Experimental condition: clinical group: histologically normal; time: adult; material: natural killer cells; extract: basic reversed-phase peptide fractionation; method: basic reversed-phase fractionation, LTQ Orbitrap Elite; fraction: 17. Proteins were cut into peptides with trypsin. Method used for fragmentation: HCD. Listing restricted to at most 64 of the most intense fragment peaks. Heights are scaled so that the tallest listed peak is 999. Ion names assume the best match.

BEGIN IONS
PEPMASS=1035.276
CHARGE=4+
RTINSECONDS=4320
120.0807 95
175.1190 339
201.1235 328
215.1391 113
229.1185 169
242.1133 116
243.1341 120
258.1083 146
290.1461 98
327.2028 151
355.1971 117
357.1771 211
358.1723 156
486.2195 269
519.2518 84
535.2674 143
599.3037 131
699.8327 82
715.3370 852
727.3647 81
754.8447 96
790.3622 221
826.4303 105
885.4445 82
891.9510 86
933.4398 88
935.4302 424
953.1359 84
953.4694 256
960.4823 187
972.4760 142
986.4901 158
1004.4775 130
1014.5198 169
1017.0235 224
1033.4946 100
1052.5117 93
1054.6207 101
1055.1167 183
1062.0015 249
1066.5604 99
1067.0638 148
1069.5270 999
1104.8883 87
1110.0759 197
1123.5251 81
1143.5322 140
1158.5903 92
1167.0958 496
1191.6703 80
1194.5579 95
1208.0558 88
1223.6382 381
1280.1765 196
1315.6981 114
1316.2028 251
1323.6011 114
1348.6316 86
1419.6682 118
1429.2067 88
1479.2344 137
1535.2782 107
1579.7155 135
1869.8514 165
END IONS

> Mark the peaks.
175.12 -> y1 | 290.15 -> y2 | 715.34 -> y6 | 358.17 -> y6^2 | 885.44 -> y8 | 972.48 -> y9 | 1069.53 -> y10 | 535.27 -> y10^2 | 891.95 -> y16^2 | 1017.02 -> y18^2 | 1066.56 -> y19^2 | 1167.10 -> y21^2 | 1223.64 -> y22^2 | 1280.18 -> y23^2 | 1315.70 -> y24^2 | 1104.89 -> y30^3 | 229.12 -> b2 | 357.18 -> b3 | 486.22 -> b4 | 599.30 -> b5 | 727.36 -> b6 | 826.43 -> b7 | 1123.53 -> b9 | 1194.56 -> b10 | 1323.60 -> b11 | 754.84 -> b13^2 | 1579.72 -> b14 | 790.36 -> b14^2 | 1429.21 -> b25^2 | 953.14 -> b25^3 | 1535.28 -> b27^2 | 1158.59 -> y21-NH3^2 | 201.12 -> a2 | 215.14 -> EL-CO internal | 242.11 -> PSG internal | 243.13 -> EL internal | 258.11 -> QE internal | 355.20 -> IPSG internal | 953.47 -> b25^3 iso1 | 1067.06 -> y19^2 iso1 | 1316.20 -> y24^2 iso1

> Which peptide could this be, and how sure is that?
#1 DLQELQVHC(cam)AEGQALLNSVLHTREDVIPSGIPQAEDR (99%)

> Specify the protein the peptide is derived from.
Nesprin-1 (SYNE1, Q8NF91), residues 3534 to 3570.